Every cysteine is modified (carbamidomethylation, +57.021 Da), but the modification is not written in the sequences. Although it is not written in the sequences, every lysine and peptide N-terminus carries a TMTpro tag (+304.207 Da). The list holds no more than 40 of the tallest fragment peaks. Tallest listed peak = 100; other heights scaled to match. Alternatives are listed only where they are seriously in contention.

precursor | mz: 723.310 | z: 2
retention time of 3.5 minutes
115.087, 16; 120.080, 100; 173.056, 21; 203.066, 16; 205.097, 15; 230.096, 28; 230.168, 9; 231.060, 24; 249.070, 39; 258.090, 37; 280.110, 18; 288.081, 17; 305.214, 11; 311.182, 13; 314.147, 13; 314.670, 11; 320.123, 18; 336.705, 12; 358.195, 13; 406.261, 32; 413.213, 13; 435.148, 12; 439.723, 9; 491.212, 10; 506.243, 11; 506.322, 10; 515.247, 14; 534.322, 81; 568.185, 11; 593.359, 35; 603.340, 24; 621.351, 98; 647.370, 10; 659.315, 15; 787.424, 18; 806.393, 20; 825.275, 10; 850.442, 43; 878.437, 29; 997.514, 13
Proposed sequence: TQSPCFGDDD - 98%
PTMs: only the fixed ones
Matched intensity: 73%
Bond coverage: 5 of 9
Organism: Homo sapiens
Precursor neutral mass: 1444.605 Da
Residues the ladder does not order: P4-C5, F6-D8
What each peak is: 120.080 immonium F, 621.351 b3, 534.322 b2, 850.442 a5, 249.070 y2, 258.090 int. PC, 593.359 a3, 406.261 b1, 878.437 b5, 230.096 int. PC-CO, 231.060 y2-H2O, 603.340 b3-H2O, 173.056 int. GD, 320.123 int. FGD, 288.081 int. GDD, 205.097 int. FG, 435.148 int. FGDD, 305.214 intact tag, 568.185 y5, 506.322 a2, 825.275 y7

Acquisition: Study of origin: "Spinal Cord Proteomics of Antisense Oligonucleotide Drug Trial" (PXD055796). Sample source (organism): Homo sapiens. Experimental condition: run type: fraction series; material: spinal cord tissue; extract: high-pH reversed-phase peptide fraction; fraction: 55. Digestion protease: trypsin. Instrument: Orbitrap Astral, HCD.